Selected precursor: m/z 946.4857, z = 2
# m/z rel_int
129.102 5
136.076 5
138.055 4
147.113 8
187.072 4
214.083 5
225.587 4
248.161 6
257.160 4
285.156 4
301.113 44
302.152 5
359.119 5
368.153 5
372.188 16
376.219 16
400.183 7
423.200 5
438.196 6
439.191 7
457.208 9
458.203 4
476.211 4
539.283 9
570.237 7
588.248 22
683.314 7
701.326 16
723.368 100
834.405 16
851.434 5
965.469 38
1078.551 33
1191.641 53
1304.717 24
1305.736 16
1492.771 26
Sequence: DAGGVGMIIINQPSYGATK
Match probability: 0.99
PTMs: none
Precursor error: +3.1 ppm
Share of listed intensity explained: 89%
Species: Solanum lycopersicum
Order not shown by the fragments: D1-A2, P13-S14, G16-A17
Peak assignments: y1-18 = 129.102 | immonium Y = 136.076 | y1 = 147.113 | b2 = 187.072 | y2 = 248.161 | int. AGGV = 285.156 | b4 = 301.113 | int. GMI = 302.152 | a5 = 372.188 | y4 = 376.219 | b5 = 400.183 | b6-18 = 439.191 | b6 = 457.208 | int. QPSY = 476.211 | y5 = 539.283 | b7-18 = 570.237 | b7 = 588.248 | b8-18 = 683.314 | b8 = 701.326 | y7 = 723.368 | y8-17 = 834.405 | y8 = 851.434 | y9 = 965.469 | y10 = 1078.551 | y11 = 1191.641 | y12 = 1304.717 | y14 = 1492.771

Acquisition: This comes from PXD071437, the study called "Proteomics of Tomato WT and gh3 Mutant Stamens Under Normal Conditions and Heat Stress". Sample organism: Solanum lycopersicum. Stamens ground, lysed in SDT buffer, FASP tryptic digestion, nano-UPLC coupled to Q Exactive Plus orbitrap mass spectrometer. Sample details: strain: Micro-Tom; material: stamens from 10 mm floral buds. Enzyme: trypsin.